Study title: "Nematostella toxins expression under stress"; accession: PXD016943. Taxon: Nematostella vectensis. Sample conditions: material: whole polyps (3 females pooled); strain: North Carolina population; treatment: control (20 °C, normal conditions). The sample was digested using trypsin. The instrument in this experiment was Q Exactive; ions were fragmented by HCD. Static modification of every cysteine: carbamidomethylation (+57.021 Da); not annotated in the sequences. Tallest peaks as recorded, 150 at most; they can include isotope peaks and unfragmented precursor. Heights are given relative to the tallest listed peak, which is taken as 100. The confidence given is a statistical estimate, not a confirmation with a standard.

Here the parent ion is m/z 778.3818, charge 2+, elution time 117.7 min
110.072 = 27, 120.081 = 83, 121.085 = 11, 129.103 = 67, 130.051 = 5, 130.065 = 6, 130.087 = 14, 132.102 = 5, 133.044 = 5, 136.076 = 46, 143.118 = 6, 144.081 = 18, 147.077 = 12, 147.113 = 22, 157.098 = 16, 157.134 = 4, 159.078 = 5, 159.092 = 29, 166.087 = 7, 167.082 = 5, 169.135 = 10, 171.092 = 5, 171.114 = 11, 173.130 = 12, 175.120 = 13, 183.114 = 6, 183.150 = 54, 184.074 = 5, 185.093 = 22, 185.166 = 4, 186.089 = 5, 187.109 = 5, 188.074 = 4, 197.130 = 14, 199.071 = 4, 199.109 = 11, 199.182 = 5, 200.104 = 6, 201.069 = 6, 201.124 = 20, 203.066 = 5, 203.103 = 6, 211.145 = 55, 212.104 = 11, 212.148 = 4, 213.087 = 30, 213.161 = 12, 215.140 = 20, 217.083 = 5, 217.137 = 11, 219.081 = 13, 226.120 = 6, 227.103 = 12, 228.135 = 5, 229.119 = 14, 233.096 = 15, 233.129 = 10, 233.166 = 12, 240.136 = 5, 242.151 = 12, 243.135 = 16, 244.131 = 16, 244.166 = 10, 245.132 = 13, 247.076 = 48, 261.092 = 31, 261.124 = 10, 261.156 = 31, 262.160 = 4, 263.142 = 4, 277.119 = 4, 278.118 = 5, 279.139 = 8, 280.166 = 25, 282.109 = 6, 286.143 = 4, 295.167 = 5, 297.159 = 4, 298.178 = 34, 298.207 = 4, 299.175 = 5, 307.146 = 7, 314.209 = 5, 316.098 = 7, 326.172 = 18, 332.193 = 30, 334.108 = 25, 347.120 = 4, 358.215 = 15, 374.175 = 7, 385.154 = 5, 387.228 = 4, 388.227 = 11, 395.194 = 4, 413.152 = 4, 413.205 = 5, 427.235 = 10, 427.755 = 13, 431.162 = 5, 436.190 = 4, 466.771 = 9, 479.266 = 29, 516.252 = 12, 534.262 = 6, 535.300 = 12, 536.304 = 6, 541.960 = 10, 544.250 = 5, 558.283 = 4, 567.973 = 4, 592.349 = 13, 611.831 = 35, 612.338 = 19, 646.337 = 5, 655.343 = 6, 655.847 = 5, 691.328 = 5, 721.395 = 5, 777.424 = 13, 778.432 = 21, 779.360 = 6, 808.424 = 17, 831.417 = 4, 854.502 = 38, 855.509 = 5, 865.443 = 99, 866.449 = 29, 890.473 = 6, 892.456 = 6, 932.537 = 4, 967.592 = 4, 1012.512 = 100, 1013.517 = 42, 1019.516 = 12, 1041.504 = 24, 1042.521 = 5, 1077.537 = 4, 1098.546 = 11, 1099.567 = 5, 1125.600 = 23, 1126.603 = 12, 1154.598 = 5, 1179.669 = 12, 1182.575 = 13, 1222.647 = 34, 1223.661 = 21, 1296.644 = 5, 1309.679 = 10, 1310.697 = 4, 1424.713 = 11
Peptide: MELYEDLLLECK, very likely
Modifications: only the fixed ones
Calculated mass: 1554.7310 Da
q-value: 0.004
From protein: Signal recognition particle subunit SRP68 (NEMVEDRAFT_v1g131967, A7SU98)
Residues: 276-287
Species: Nematostella vectensis
Precursor neutral mass: 1554.749 Da
Peak identities: 129.103 is y1-H2O, 130.087 is y1-NH3, 133.044 is C(cam) immonium, 136.076 is Y immonium, 147.113 is y1, 233.096 is a2, 261.092 is b2, 307.146 is y2, 374.175 is b3, 388.227 is y6++, 436.190 is y3, 890.473 is y7, 1019.516 is y8, 1182.575 is y9, 1424.713 is y11